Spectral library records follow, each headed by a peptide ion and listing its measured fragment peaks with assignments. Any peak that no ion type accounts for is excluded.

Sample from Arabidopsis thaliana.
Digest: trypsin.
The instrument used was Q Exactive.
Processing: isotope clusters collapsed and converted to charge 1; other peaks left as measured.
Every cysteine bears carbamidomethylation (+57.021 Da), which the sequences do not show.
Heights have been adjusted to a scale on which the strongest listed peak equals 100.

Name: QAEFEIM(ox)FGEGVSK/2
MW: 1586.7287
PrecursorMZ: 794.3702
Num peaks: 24
120.081 100 immonium F
129.102 43 y1-H2O+
130.086 30 y1-NH3+
147.113 34 y1+
172.108 30 a2+
182.093 22 b2-H2O+
200.103 26 b2+
215.139 12 int(EI-CO)
234.146 30 y2+
243.132 17 int(EI)
277.119 22 int(EF)
311.136 21 b3-H2O+
312.119 21 b3-NH3+
329.146 33 b3+
390.236 12 y4+
459.187 23 b4-NH3+
576.299 15 y6+
723.364 36 y7+
785.371 33 precursor-H2O++
806.401 25 y8-CH4SO+
870.397 33 y8+
983.482 36 y9+
1112.521 28 y10+
1259.608 31 y11+
Confidence: 99%

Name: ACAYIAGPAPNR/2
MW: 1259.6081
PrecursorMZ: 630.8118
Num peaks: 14
136.075 27 immonium Y
175.119 19 y1+
212.103 65 int(PN)
232.074 31 b2+
303.112 59 b3+
369.185 7 y3-NH3+
395.136 10 int(CAY)
466.175 10 b4+
554.303 36 y5+
611.323 76 y6+
682.362 100 y7+
795.443 62 y8+
958.505 30 y9+
1029.542 44 y10+
Confidence: 99%

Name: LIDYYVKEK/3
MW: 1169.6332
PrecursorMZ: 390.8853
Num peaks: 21
84.081 12 immonium K-NH3
86.097 100 immonium L/I
88.040 3 immonium D
129.102 22 y1-H2O+
130.086 4 y1-NH3+
136.076 24 immonium Y
147.113 8 y1+
199.180 29 a2+
201.124 6 int(ID-CO)
227.176 3 b2+
228.172 3 int(VK)
229.117 4 int(ID)
251.102 26 int(DY-CO)
258.145 4 y2-H2O+
279.097 5 int(DY)
357.212 2 int(VKE)
404.249 5 y3+
503.318 9 y4+
666.380 26 y5+
829.437 4 y6+
944.464 4 y7+
Confidence: 99%